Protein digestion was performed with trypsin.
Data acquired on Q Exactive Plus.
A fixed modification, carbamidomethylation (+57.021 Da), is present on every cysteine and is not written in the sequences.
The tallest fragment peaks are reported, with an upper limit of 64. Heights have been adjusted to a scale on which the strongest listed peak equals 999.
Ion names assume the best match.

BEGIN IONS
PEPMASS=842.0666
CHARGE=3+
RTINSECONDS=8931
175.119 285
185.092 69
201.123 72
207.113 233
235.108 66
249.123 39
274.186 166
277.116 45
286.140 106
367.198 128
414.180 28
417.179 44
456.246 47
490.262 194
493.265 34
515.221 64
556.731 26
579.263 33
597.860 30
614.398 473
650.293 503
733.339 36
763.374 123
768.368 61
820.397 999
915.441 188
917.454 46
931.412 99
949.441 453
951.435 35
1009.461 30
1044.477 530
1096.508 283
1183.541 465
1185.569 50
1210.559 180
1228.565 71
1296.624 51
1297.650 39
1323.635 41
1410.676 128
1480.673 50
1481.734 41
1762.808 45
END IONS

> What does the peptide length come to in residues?
Its length is 22 residues.

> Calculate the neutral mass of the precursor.
2523.178 Da, which is the difference m/z − 1.00728 multiplied by 3.

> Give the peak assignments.
- y1 +R, 175.119
- y2 +V, 274.186
- y4 +SE, 490.262
- y5 +C, 650.293
- y6 +L, 763.374
- y7 +G, 820.397
- y8 +E, 949.441
- y9 +F, 1096.508
- y10 +S, 1183.541
- y11 +I, 1296.624
- b3 +GDI, 286.140
- b4 +M, 417.179
- b7 +ITH, 768.368
- b8 +F, 915.441
- b9 +E, 1044.477
- b11 +PS, 1228.565
- b11-H2O, 1210.559
- b12-H2O, 1323.635
- b13-H2O, 1410.676
- internal PS, 185.092
- internal SI, 201.123
- internal SF-CO, 207.113
- internal SF, 235.108
- internal FE-CO, 249.123
- internal FE, 277.116
- internal THFE, 515.221

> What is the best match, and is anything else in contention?
GDIMITHFEPSISFEGLCSEVR
Certainty: 0.99
Next best: nothing close